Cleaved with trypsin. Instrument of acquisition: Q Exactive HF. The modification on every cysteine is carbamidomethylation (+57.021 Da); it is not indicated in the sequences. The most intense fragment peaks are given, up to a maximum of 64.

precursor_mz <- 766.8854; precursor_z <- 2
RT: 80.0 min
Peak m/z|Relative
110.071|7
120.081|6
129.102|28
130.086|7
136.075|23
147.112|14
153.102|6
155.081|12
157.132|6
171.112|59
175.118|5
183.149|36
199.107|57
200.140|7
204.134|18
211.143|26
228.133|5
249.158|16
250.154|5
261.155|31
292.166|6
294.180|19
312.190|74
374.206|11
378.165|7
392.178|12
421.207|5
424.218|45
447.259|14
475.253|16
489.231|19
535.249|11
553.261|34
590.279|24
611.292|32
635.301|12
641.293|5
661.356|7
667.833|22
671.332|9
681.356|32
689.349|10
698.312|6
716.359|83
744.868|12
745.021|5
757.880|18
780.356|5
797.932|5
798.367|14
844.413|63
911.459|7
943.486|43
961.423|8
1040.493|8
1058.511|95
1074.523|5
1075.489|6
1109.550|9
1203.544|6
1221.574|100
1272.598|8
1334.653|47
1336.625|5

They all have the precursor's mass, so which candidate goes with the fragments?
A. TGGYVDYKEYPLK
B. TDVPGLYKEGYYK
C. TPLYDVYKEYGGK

Choice C, TPLYDVYKEYGGK. A count of matched b and y ions gives 2 for A, 2 for B and 20 for C.

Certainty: very high, 99%
What each peak is: 1221.574: y10+; 1058.511: y9+; 716.359: y12++; 312.190: b3+; 844.413: y7+; 171.112: a2+; 199.107: b2+; 1334.653: y11+; 424.218: y4+; 943.486: y8+; 183.149: internal-PL-CO; 553.261: y5+; 681.356: y6+; 611.292: y10++; 261.155: y3+; 129.102: y1-H2O+; 211.143: internal-PL; 590.279: b5+; 136.075: immonium Y; 667.833: y11++; 489.231: internal-PLYD; 294.180: b3-H2O+; 757.880: p-H2O++; 204.134: y2+; 475.253: b4+; 447.259: a4+; 147.112: y1+; 392.178: internal-LYD; 374.206: internal-PLY; 535.249: y5-H2O+; 689.349: b6+; 671.332: b6-H2O+; 1109.550: b9+; 1040.493: y9-H2O+; 661.356: a6+; 130.086: y1-NH3+; 378.165: internal-YDV; 292.166: internal-YK; 421.207: internal-YKE